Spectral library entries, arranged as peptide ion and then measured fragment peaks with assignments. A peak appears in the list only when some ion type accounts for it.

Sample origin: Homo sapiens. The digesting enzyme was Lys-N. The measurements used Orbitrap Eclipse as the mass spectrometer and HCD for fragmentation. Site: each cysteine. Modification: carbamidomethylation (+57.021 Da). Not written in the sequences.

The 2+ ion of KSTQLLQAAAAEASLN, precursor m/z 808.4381
133.061	65	y1
173.129	34	internal SL-CO
201.087	41	internal AE
201.123	24	internal SL
229.118	14	y2-NH3
246.145	54	y2
272.124	29	internal AAE
333.176	17	y3
430.226	11	internal STQL
435.757	30	b8++
471.276	59	b9++
506.791	100	b10++
541.304	12	b5-NH3
542.313	47	b11++
558.323	21	b5
606.832	40	b12++
671.408	46	b6
799.467	40	b7
800.390	12	y9-NH3
870.504	34	b8
941.537	87	b9
1012.581	80	b10
1083.619	82	b11
1212.665	42	b12
1283.691	18	b13
1352.708	43	b14-H2O
1370.737	15	b14
Match confidence: high